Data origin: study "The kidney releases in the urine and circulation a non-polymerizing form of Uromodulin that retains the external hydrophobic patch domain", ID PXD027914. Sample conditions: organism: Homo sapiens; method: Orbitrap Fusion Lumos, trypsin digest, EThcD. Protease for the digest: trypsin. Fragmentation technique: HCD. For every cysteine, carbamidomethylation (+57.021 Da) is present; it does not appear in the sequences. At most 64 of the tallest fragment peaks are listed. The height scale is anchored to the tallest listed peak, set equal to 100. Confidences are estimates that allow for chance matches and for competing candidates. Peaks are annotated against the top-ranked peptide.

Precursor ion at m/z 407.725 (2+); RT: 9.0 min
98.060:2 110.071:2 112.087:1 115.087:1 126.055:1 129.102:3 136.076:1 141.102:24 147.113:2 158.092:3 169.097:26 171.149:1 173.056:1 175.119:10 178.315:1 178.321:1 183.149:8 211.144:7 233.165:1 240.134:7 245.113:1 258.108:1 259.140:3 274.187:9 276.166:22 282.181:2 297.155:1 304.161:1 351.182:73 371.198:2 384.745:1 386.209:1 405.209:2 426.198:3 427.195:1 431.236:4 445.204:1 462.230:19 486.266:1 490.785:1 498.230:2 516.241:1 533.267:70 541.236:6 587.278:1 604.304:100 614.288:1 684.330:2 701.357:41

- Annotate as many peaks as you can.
  112.087 immonium R-NH3, 141.102 internal PA-CO, 158.092 y1-NH3, 169.097 internal PA, 175.119 y1, 183.149 a2, 211.144 b2, 240.134 internal PAA, 258.108 internal AGE, 259.140 y2-NH3, 276.166 y2, 282.181 b3, 297.155 internal PAAG, 351.182 y7++, 405.209 y3, 426.198 internal PAAGE, 445.204 y4-NH3, 462.230 y4, 516.241 y5-NH3, 533.267 y5, 587.278 y6-NH3, 604.304 y6, 684.330 y7-NH3, 701.357 y7

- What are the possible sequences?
  IPAAGETR
Posterior probability: 0.99
Also possible: n/a

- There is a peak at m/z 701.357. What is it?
  m/z 701.357 is identified as y7, representing the last 7 residues (PAAGETR), charge 1+.